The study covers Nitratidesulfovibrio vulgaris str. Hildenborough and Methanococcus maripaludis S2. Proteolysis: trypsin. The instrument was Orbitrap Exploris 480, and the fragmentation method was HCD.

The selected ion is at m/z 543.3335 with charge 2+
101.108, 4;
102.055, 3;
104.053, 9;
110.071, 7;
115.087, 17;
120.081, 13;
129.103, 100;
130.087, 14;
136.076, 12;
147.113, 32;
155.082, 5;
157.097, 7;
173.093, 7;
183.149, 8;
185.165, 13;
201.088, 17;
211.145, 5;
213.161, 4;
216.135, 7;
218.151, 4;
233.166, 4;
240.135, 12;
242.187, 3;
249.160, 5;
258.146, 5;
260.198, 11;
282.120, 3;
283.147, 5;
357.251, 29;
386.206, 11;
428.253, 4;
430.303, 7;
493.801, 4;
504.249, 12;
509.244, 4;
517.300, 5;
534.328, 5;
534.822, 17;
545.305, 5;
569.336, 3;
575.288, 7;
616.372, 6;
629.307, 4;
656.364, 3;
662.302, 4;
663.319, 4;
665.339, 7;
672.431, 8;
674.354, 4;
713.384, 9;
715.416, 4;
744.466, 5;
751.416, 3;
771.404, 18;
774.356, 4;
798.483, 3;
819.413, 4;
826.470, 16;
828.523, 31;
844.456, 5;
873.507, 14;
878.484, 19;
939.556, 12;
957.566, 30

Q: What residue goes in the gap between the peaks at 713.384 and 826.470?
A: The interval measures 113.086 and matches leucine or isoleucine (L/I), residue mass 113.084.

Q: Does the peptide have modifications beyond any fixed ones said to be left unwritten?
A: No modifications to list.

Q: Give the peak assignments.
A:
m/z 147.113: y1 +K
m/z 260.198: y2 +L
m/z 430.303: y4 +GL
m/z 672.431: y6 +EI
m/z 828.523: y8 +GV
m/z 957.566: y9 +E
m/z 258.146: b2 +KE
m/z 656.364: b6
m/z 713.384: b7 +G
m/z 826.470: b8 +L
m/z 939.556: b9 +L
m/z 129.103: y1-18
m/z 130.087: y1-17
m/z 242.187: y2-18
m/z 240.135: b2-18
m/z 101.108: a1
m/z 534.328: precursor-18^2+
m/z 534.822: precursor-17^2+
m/z 102.055: imm(E)

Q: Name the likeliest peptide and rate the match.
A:
1) KEGVEIGLLK (confidence 99%)

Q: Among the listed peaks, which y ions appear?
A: y1, y2, y4, y6, y8 and y9.

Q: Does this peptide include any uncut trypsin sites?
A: Yes: after K1 (1 in all).

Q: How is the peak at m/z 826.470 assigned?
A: You are looking at b8 at m/z 826.470, which corresponds to the first 8 residues (KEGVEIGL), charge 1+.

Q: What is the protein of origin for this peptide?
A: Pyruvate synthase subunit PorA (porA, Q6LX47, Methanococcus maripaludis), residues 287 to 296.